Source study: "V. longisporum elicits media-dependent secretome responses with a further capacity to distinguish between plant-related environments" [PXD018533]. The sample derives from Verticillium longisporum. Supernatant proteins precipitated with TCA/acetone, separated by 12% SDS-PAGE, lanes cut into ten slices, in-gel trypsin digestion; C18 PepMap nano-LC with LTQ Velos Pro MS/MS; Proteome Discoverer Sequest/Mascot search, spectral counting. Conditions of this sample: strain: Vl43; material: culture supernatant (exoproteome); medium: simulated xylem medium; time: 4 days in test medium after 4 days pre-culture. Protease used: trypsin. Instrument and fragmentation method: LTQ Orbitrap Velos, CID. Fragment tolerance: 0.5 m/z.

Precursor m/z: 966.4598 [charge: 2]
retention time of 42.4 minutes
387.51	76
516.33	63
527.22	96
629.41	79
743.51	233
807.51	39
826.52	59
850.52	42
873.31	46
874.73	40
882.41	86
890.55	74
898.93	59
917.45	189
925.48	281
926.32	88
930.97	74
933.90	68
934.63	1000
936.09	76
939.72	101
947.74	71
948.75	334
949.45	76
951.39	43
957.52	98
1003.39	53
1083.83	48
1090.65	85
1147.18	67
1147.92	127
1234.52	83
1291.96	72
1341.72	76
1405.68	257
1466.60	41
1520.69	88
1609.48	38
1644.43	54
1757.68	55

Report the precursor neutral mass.
(m/z − 1.00728) × 2 = 1930.905 Da.

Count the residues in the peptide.
19 residues long.

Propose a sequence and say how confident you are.
APGADDNGSGSLM(ox)NLEVLR
Match probability: 99%

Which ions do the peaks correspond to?
387.51 (y(3)), 516.33 (y(4)), 629.41 (y(5)), 743.51 (y(6)), 890.55 (y(7)), 1003.39 (y(8)), 1090.65 (y(9)), 1147.92 (y(10)), 1234.52 (y(11)), 1291.96 (y(12)), 1405.68 (y(13)), 1520.69 (y(14)), 882.41 (y(17)(2+)), 930.97 (y(18)(2+)), 527.22 (b(6)), 1757.68 (b(18)), 957.52 (p-18(2+))

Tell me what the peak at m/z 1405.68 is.
m/z 1405.68 is assigned as y(13), that is, the last 13 residues (NGSGSLMNLEVLR), charge 1+.

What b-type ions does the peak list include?
b6 and b18.

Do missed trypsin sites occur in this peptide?
No.